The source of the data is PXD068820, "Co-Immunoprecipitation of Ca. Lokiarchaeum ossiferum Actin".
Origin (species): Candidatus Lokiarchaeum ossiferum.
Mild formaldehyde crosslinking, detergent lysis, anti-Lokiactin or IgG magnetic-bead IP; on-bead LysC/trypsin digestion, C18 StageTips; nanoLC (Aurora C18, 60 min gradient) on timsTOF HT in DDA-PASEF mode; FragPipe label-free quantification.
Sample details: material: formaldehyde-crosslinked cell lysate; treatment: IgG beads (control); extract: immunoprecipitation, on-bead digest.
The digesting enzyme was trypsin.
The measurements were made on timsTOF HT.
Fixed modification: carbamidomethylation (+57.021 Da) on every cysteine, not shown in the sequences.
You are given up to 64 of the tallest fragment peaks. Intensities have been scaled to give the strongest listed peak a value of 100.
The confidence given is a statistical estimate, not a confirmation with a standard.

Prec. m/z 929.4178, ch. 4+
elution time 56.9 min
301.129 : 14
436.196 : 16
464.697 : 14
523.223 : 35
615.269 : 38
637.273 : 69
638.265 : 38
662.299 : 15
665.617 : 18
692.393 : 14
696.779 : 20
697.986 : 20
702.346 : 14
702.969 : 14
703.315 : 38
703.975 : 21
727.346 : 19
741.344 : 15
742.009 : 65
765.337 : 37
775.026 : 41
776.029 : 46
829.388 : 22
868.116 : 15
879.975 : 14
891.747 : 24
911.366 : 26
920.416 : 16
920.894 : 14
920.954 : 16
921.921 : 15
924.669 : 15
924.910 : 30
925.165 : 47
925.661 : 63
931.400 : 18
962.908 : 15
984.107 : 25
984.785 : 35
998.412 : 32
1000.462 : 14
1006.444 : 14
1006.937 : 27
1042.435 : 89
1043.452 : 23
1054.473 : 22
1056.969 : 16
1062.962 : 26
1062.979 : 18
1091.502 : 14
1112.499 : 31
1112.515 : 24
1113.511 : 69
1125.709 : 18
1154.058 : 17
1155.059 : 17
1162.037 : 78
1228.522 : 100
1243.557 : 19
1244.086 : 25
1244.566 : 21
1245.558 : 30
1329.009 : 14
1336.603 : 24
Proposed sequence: MYFLTAHHCGM(+15.99)GTASTAASIVVYWNYQNSTCR as its M+1 isotope (90%)
Mods: oxidation on M11
Calculated mass: 3712.6320 Da
Explained intensity: 50%
Species: Achromobacter lyticus
What each peak is:
301.129 : 14 [internal WN]
436.196 : 16 [y3]
464.697 : 14 [y7 2+]
523.223 : 35 [y4]
615.269 : 38 [?]
637.273 : 69 [y5]
638.265 : 38 [?]
662.299 : 15 [?]
665.617 : 18 [?]
692.393 : 14 [?]
696.779 : 20 [?]
697.986 : 20 [?]
702.346 : 14 [?]
702.969 : 14 [?]
703.315 : 38 [?]
703.975 : 21 [?]
727.346 : 19 [b6]
741.344 : 15 [?]
742.009 : 65 [b21 3+]
765.337 : 37 [y6]
775.026 : 41 [b22 3+]
776.029 : 46 [?]
829.388 : 22 [b23 3+]
868.116 : 15 [?]
879.975 : 14 [?]
891.747 : 24 [?]
911.366 : 26 [y7-NH3]
920.416 : 16 [?]
920.894 : 14 [?]
920.954 : 16 [?]
921.921 : 15 [y15-H2O 2+]
924.669 : 15 [precursor-H2O 4+]
924.910 : 30 [precursor-NH3 4+]
925.165 : 47 [precursor-NH3 4+ isotope]
925.661 : 63 [?]
931.400 : 18 [?]
962.908 : 15 [b18 2+]
984.107 : 25 [?]
984.785 : 35 [?]
998.412 : 32 [?]
1000.462 : 14 [?]
1006.444 : 14 [b19 2+]
1006.937 : 27 [b19 2+ isotope]
1042.435 : 89 [y8]
1043.452 : 23 [?]
1054.473 : 22 [?]
1056.969 : 16 [?]
1062.962 : 26 [b20 2+]
1062.979 : 18 [?]
1091.502 : 14 [y29 3+]
1112.499 : 31 [b21 2+]
1112.515 : 24 [?]
1113.511 : 69 [?]
1125.709 : 18 [?]
1154.058 : 17 [?]
1155.059 : 17 [?]
1162.037 : 78 [b22 2+]
1228.522 : 100 [y9]
1243.557 : 19 [b23 2+]
1244.086 : 25 [?]
1244.566 : 21 [?]
1245.558 : 30 [?]
1329.009 : 14 [?]
1336.603 : 24 [b24 2+]